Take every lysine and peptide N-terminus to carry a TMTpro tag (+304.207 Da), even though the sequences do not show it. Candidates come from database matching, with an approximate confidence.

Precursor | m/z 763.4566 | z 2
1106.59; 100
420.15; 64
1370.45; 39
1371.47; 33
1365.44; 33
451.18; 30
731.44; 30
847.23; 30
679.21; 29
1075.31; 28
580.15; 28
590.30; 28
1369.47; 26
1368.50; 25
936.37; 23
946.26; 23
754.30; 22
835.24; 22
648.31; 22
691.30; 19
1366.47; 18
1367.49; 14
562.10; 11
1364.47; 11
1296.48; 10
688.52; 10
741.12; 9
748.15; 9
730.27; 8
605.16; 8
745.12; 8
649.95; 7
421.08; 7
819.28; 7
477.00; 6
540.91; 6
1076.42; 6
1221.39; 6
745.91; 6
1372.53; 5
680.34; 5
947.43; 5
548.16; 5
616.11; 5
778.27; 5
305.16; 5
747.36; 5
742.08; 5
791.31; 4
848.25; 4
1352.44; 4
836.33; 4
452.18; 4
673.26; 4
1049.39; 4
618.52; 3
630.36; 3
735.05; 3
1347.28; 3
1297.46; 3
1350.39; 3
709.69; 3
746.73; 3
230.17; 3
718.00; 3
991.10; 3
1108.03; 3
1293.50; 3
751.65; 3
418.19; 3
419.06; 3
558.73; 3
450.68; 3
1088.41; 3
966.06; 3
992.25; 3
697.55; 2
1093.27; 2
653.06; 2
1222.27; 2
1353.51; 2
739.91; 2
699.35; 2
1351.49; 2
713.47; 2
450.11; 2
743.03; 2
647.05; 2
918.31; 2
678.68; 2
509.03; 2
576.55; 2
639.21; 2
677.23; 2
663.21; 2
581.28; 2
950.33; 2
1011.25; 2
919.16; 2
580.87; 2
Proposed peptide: N[Deamidated]GLTGVVEK
Reliability: 99%
Not ruled out: none
Modified residues: deamidation on N1
Molecular formula: C55[13C]14H118N12[15N]4O21
Calculated mass: 1524.9009 Da
Error: -1.4 ppm
Explained intensity: 53%
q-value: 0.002
Observed mass: 1524.899 Da
Stretches of unproven order: none
Fragment ions: 420.15: b1, 421.08: b1 isotope, 451.18: y1, 452.18: y1 isotope, 477.00: b2, 562.10: a3 or y2-18, 580.15: y2, 590.30: b3, 673.26: b4-18, 679.21: y3, 680.34: y3 isotope, 691.30: b4, 730.27: b5-18, 748.15: b5, 754.30: parent-18^2, 778.27: y4, 835.24: y5, 836.33: y5 isotope, 847.23: b6, 848.25: b6 isotope, 936.37: y6, 946.26: b7, 947.43: b7 isotope, 1049.39: y7, 1075.31: b8, 1076.42: b8 isotope, 1088.41: y8-18, 1106.59: y8

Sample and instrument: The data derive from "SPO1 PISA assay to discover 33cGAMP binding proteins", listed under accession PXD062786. Sample origin: Bacillus phage SPO1. Conditions of this sample: material: phage-infected cell lysate; extract: soluble protein after heat treatment (PISA); multiplexed conditions: buffer control, 3′3′-cGAMP 200 µM, 3′3′-cGG 200 µM; heat gradient 48–58 °C. The enzyme used for digestion was trypsin. Fragment spectra were generated by CID and measured on Orbitrap Eclipse. Expect fragment mass errors of up to 0.5 m/z.